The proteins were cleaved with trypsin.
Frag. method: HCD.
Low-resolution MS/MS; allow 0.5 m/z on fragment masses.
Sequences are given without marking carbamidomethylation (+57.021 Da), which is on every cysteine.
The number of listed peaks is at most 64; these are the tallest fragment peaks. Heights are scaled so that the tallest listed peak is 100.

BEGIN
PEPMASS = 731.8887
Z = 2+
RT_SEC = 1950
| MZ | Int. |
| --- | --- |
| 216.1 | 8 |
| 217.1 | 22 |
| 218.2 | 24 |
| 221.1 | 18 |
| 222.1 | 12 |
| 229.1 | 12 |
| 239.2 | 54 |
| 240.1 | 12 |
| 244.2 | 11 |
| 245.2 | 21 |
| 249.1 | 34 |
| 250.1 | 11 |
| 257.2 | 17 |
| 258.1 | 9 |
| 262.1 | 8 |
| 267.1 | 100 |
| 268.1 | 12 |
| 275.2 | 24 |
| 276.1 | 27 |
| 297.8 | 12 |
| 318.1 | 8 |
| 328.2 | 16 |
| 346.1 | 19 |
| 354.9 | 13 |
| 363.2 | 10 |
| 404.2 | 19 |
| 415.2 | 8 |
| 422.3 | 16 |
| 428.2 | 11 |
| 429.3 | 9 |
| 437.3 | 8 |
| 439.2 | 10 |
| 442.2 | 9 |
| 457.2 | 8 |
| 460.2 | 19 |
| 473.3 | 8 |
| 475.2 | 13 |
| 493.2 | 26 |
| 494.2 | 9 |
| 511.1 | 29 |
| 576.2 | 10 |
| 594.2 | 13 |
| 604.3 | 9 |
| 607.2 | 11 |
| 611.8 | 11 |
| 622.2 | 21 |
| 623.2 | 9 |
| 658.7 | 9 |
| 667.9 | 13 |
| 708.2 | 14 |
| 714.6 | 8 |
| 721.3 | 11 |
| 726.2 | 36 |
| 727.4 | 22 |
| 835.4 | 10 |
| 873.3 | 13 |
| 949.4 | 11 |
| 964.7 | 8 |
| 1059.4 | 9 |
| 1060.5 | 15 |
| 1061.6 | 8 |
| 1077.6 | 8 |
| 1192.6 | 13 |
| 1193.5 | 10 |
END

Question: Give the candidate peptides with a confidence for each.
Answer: KKTDWEVTAWAK (confidence 99%)

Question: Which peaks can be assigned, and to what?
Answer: 218.2 [y2], 229.1 [a2], 239.2 [b2-H2O], 257.2 [b2], 404.2 [y3], 457.2 [y4-H2O], 473.3 [b4], 475.2 [y4], 576.2 [y5], 667.9 [y11^2+], 1059.4 [b9]

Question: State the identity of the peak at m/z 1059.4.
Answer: The identity of the m/z 1059.4 peak is b9: the first 9 residues (KKTDWEVTA), charge 1+.